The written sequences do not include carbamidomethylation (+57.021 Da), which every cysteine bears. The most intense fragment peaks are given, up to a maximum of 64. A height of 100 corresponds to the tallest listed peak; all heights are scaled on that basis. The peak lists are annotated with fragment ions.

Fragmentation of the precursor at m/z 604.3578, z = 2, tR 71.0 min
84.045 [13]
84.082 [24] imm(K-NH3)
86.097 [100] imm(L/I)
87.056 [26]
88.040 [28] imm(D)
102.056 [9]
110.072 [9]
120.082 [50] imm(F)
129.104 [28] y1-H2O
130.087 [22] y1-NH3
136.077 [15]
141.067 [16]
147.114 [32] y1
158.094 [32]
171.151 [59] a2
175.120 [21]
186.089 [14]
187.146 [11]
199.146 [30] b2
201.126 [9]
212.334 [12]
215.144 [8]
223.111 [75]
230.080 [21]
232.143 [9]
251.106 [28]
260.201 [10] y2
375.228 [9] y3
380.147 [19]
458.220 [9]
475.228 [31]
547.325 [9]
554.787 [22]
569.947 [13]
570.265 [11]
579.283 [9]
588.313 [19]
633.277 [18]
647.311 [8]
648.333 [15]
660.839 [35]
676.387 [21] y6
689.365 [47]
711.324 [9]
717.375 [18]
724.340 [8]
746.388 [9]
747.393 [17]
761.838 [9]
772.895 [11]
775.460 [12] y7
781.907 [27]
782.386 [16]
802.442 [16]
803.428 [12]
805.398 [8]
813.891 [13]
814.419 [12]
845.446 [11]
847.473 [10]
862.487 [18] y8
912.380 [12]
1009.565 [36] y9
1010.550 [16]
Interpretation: VVFSVTTVDLK
Reliability: near certain, 99%
Calculated monoisotopic mass: 1206.6860 Da; Source protein: Chloride intracellular channel protein 4 (CLIC4, Q9Y696); Species: Homo sapiens; Precursor neutral mass: 1206.701 Da; Cleavage: one end was not made by the enzyme; Order taken from the database: T6-V8

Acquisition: Source species: Homo sapiens. Sample conditions: strain: HK-2; material: cells. Enzyme used for proteolysis: trypsin. MS2 spectra: HCD, acquired on Q Exactive.